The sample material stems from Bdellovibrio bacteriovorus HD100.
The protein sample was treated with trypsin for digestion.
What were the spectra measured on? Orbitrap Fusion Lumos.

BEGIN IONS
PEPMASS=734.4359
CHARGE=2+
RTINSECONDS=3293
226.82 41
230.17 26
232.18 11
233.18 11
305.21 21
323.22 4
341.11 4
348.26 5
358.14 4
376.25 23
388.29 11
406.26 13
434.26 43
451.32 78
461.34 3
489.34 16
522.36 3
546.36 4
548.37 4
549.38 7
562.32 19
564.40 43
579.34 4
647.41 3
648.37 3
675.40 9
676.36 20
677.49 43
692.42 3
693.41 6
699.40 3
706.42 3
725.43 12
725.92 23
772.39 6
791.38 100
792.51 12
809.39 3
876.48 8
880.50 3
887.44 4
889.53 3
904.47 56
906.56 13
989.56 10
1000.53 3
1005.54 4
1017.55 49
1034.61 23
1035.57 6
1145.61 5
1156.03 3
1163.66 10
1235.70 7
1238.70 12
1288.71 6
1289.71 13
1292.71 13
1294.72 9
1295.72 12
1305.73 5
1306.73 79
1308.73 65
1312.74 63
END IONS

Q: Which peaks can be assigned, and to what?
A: y1 +K[TMTpro] at 451.32, y2 +L at 564.40, y3 +L at 677.49, y4 +D at 792.51, y5 +N at 906.56, y6 +Q at 1034.61, b1 +[TMTpro]-E at 434.26, b2 +Q at 562.32, b3 +N at 676.36, b4 +D at 791.38, b5 +L at 904.47, b6 +L at 1017.55, y5-NH3 at 889.53, b5-NH3 at 887.44, b6-NH3 at 1000.53, a1 at 406.26, a3 at 648.37, a5 at 876.48, a6 at 989.56, precursor-H2O++ at 725.43, precursor-NH3++ at 725.92, internal-QND at 358.14, tag ion at 305.21

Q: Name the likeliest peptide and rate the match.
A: [TMTpro]-EQNDLLK[TMTpro]
Chance of being right: 0.99

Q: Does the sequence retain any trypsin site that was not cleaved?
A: None present.

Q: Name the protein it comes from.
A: Adenylate cyclase (cyaK, Q6MJX6), residues 206 to 212.

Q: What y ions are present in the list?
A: y1, y2, y3, y4, y5 and y6.

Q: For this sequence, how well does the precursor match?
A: The expected m/z is 734.4368, making the error -1.2 ppm.